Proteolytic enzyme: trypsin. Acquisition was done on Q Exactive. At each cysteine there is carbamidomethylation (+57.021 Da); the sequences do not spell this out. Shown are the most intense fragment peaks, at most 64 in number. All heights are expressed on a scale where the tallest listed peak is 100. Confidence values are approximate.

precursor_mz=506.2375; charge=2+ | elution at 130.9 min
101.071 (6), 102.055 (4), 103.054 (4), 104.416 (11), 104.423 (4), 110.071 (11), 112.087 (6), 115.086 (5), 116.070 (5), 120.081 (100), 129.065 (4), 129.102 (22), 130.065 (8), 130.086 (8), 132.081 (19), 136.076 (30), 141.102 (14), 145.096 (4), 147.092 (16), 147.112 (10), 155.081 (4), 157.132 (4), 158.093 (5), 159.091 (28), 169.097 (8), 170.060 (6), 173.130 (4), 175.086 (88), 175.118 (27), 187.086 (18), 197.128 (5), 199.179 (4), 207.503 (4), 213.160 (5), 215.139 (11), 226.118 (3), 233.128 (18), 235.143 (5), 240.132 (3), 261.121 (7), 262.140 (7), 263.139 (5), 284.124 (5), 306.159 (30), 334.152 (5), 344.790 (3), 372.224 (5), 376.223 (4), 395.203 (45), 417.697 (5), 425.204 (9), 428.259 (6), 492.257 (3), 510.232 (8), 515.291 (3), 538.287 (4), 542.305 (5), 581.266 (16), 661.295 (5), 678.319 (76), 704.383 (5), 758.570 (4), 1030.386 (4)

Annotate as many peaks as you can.
120.081: imm(F)
678.319: y_6
395.203: y_3
136.076: imm(Y)
306.159: a_2
159.091: imm(W)
175.118: y_1
581.266: y_5
141.102: int PA-CO
169.097: int PA
510.232: y_4
112.087: imm(R-NH3)
158.093: y_1-NH3
334.152: b_2
284.124: int PAD
661.295: y_6-NH3

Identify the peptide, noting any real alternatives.
1. FWPADGYR - 0.99